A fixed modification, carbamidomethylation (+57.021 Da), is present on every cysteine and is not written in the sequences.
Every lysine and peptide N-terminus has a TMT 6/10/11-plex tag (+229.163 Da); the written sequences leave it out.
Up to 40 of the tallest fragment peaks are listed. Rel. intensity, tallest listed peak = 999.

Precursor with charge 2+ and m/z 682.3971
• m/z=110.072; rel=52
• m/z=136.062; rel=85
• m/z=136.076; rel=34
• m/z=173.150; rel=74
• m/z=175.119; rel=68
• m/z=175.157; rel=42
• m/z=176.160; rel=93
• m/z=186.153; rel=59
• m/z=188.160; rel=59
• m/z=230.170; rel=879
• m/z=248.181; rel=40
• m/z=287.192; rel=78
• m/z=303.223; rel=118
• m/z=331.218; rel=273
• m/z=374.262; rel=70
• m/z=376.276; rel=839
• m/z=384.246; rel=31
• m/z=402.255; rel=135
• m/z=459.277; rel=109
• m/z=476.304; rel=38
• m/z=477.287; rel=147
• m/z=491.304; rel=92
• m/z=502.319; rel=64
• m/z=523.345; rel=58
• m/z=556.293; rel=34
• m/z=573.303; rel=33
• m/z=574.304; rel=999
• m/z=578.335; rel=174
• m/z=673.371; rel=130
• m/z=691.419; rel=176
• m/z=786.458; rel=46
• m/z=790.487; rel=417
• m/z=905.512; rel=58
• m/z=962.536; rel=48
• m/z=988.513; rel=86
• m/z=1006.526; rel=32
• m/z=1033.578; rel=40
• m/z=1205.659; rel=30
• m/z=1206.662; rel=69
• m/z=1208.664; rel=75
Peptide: TAGN(+0.98)VLSDK, high
PTMs: deamidation on N4
Error: +2.6 ppm
Bond coverage: 8 of 8
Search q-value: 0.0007
Measured neutral mass: 1362.780 Da
Fragment assignments:
230.170	whole tag
303.223	a1
331.218	b1
374.262	a2
376.276	y1
384.246	b2-H2O
402.255	b2
459.277	b3
491.304	y2
556.293	b4-H2O
574.304	b4
578.335	y3
673.371	b5
691.419	y4
786.458	b6
790.487	y5
905.512	y6
962.536	y7
988.513	b8
1033.578	y8

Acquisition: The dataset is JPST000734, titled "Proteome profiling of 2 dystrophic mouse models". In terms of species, the sample is from Mus musculus. Recorded for this sample: strain: C57BL/6 background; material: tibialis anterior muscle; health: mixed: healthy and Duchenne muscular dystrophy models; multiplexed genotypes: wild type, mdx, mdx52 (3 mice each); fraction: IEF fraction 15. The proteins had been digested by trypsin. Fragmentation: HCD; instrument: Q Exactive.